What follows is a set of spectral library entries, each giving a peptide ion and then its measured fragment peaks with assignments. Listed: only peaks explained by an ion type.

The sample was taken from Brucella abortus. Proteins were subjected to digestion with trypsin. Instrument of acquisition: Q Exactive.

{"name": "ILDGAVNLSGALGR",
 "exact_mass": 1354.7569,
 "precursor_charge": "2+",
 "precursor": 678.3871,
 "mz": [175.120, 199.181, 201.124, 227.176, 228.136, 232.141, 244.093, 286.141, 329.183, 342.203, 343.162, 345.226, 357.178, 399.225, 442.267, 470.260, 473.285, 560.315, 673.401, 787.444, 869.484, 886.513, 957.542, 1014.568, 1112.580, 1129.598],
 "I": [8, 46, 8, 13, 6, 7, 16, 8, 9, 7, 12, 4, 20, 3, 7, 4, 15, 39, 22, 78, 3, 58, 11, 46, 9, 100],
 "label": ["y1", "a2", "LS internal", "b2", "NL internal", "y2", "DGA internal", "LDG internal", "LSGA internal", "b3", "DGAV internal", "y3", "LDGA internal", "b4", "a5", "b5", "y5", "y6", "y7", "y8", "y9-NH3", "y9", "y10", "y11", "y12-NH3", "y12"]}
How sure: 0.99

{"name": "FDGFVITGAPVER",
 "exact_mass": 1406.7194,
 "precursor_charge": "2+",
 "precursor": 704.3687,
 "mz": [120.081, 158.093, 175.119, 320.124, 628.343, 729.390, 842.476],
 "I": [28, 26, 100, 24, 25, 43, 58],
 "label": ["immonium F", "y1-NH3", "y1", "b3", "y6", "y7", "y8"]}
How sure: 0.99

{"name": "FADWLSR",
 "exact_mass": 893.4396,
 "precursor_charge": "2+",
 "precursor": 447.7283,
 "mz": [120.081, 158.093, 159.093, 175.120, 191.118, 219.113, 262.151, 274.119, 302.115, 334.140, 358.210, 373.151, 375.235, 544.289, 561.316, 658.332, 659.313, 676.347, 747.380],
 "I": [100, 1, 6, 9, 32, 11, 8, 4, 6, 6, 4, 1, 12, 1, 38, 1, 1, 52, 27],
 "label": ["immonium F", "y1-NH3", "immonium W", "y1", "a2", "b2", "y2", "DW-CO internal", "DW internal", "b3", "y3-NH3", "ADW internal", "y3", "y4-NH3", "y4", "y5-H2O", "y5-NH3", "y5", "y6"]}
How sure: 0.99